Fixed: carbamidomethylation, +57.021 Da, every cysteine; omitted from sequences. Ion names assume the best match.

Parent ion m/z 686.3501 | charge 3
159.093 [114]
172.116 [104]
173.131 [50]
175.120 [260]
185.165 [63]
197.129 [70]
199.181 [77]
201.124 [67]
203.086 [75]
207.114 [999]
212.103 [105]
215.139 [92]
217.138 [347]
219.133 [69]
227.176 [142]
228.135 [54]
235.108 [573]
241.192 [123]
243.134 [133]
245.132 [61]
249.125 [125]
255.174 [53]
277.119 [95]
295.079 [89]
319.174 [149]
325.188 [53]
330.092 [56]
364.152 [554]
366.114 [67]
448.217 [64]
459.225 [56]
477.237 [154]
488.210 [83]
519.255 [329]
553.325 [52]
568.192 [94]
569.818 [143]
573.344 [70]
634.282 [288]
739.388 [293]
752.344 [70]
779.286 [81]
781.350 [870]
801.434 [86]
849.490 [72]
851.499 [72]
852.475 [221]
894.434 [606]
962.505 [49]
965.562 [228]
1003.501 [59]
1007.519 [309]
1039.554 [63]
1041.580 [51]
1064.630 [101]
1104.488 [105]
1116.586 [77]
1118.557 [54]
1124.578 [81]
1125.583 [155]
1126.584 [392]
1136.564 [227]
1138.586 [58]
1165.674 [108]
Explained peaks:
- y_1, 175.120
- b_2, 295.079
- b_3, 366.114
- y_5, 553.325
- b_5, 568.192
- y_7, 739.388
- b_7, 779.286
- y_8, 852.475
- y_9, 965.562
- y_10, 1064.630
- y_11, 1165.674
Peptide: M(ox)M(ox)AMAPNLTVLIGEHIGAR
Est. probability: 0.85
Lower-ranked matches: anything else - 0.15
Modified residues: oxidation on M1 and oxidation on M2
Share of listed intensity explained: 15%
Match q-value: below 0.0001
Species: Bombyx mori
Residues the ladder does not order: M4-A5, P6-N7, G13-E14, H15-A18
Looks chimeric with: SFELLFDAEGSR (2+), giving b_2 235.108, y_3 319.174, b_3 364.152, y_4 448.217, b_4 477.237, y_5 519.255, y_6 634.282, y_7 781.350, y_8 894.434, y_9 1007.519, y_10 1136.564

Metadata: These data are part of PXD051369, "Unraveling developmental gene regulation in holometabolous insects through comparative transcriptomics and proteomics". Material from Bombyx mori was analysed. Cryo-milled whole animals lysed in LDS/DTT, short NuPAGE gel run, in-gel trypsin digestion, C18 StageTips; 50 cm C18 nanoLC, Orbitrap Exploris 480, positive mode, top-20 DDA; MaxQuant LFQ. The sample: material: whole animal; time: pupa, day 3 post-pupation; stage: pupa. Peptides were generated by digestion with trypsin. MS instrument: Orbitrap Exploris 480 | fragmentation: HCD.